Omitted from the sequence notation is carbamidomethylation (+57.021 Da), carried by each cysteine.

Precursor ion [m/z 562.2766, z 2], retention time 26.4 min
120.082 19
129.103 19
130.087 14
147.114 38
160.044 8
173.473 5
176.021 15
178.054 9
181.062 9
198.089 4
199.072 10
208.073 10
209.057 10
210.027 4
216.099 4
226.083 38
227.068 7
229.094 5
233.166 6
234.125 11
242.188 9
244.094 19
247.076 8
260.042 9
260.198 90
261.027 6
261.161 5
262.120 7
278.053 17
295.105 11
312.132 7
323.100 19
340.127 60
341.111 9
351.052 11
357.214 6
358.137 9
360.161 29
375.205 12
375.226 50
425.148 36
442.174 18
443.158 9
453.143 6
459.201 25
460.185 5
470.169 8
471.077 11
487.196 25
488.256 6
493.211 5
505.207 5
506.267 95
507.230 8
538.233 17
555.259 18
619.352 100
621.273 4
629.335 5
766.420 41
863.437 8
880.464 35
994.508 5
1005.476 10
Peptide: ENNFLMDLK
Confidence: confident, 99%
Monoisotopic mass: 1122.5379 Da | Precursor mass error: +0.6 ppm | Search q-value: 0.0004 | From protein: LL-diaminopimelate aminotransferase (dapC, Q1Q3U7) | Organism: Kuenenia stuttgartiensis | Measured neutral mass: 1122.539 Da | Order not fixed by the main ion series: none
What each peak is:
ion	m/z
y1	147.114
y2	260.198
y3	375.226
y4	506.267
y5	619.352
y6	766.420
y7	880.464
y8	994.508
b2	244.094
b3	358.137
b4	505.207
y1-H2O	129.103
y1-NH3	130.087
y2-H2O	242.188
y3-H2O	357.214
y4-H2O	488.256
y7-NH3	863.437
b2-H2O	226.083
b2-NH3	227.068
b3-H2O	340.127
b3-NH3	341.111
b4-H2O	487.196
a2	216.099
internal NN	229.094
internal FL-CO	233.166
internal NF-CO	234.125
internal MD	247.076
internal FL	261.161
internal NF	262.120
internal LMD	360.161
internal NFL	375.205
internal FLMD	507.230
immonium F	120.082

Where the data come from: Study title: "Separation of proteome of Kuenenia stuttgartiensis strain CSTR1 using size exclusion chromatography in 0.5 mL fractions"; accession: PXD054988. The biological source of the sample is Candidatus Kuenenia stuttgartensis. Conditions of this sample: run type: fraction series; strain: CSTR1; material: cell extract; extract: size exclusion fraction F18 (0.5 mL); fraction: F18. The protease used was trypsin. Fragmentation by HCD; spectra measured on Orbitrap Fusion.